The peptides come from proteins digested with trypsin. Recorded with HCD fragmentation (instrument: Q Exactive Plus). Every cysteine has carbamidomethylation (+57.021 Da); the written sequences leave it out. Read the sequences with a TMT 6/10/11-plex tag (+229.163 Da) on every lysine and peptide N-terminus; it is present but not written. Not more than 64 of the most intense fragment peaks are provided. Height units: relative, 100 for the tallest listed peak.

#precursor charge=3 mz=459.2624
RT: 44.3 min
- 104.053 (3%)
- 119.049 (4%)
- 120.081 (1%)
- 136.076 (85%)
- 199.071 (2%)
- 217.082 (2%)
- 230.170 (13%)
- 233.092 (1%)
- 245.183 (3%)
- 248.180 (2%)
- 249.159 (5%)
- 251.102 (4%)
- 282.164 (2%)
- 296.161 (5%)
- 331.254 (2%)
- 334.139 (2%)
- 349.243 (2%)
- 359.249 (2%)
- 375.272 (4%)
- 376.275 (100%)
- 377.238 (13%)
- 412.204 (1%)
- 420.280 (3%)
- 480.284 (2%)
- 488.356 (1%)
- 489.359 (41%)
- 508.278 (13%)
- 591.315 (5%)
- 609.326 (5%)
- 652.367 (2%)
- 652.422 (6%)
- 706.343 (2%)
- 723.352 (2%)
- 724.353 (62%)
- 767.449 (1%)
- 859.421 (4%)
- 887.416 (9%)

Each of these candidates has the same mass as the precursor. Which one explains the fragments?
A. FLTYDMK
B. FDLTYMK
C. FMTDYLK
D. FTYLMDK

C.

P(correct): 99%
Assignments:
- immonium M, 104.053
- immonium F, 120.081
- immonium Y, 136.076
- internal-TD-H2O, 199.071
- internal-TD, 217.082
- whole tag, 230.170
- y2²⁺, 245.183
- a1, 349.243
- y1-NH3, 359.249
- y1, 376.275
- b1, 377.238
- a2, 480.284
- y2, 489.359
- b2, 508.278
- b3-H2O, 591.315
- b3, 609.326
- y3, 652.422
- b4-H2O, 706.343
- b4, 724.353
- y4, 767.449
- a5, 859.421
- b5, 887.416